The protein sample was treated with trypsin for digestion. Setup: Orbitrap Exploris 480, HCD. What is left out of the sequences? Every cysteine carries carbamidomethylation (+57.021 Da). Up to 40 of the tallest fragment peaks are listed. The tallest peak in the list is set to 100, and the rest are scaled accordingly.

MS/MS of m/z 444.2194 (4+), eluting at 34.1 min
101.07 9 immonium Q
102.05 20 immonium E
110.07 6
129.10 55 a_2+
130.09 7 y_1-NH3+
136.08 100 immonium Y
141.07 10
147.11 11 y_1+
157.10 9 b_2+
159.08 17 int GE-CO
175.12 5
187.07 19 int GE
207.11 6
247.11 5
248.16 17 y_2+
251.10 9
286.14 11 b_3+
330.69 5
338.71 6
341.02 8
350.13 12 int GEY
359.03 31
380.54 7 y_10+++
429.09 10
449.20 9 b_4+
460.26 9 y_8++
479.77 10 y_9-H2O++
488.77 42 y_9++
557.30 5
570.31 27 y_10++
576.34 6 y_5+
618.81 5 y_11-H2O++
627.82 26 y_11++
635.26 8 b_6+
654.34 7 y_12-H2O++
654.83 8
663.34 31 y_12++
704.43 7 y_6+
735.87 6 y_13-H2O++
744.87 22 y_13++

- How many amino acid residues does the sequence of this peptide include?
  It has 16 residues.

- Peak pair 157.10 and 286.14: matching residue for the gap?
  The two peaks differ by 129.04; this matches glutamate (E), residue mass 129.04.

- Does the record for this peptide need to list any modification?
  No, nothing to report.

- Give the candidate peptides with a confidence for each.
  1) VGEYADYGSQKAKETK, near certain

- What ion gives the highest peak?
  The peak at m/z 136.08 belongs to immonium Y, i.e. the immonium ion of tyrosine.

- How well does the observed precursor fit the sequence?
  Error -5.4 ppm vs. calculated m/z 444.2218.

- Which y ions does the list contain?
  y1, y2, y5, y6, y8, y9, y10, y11, y12 and y13.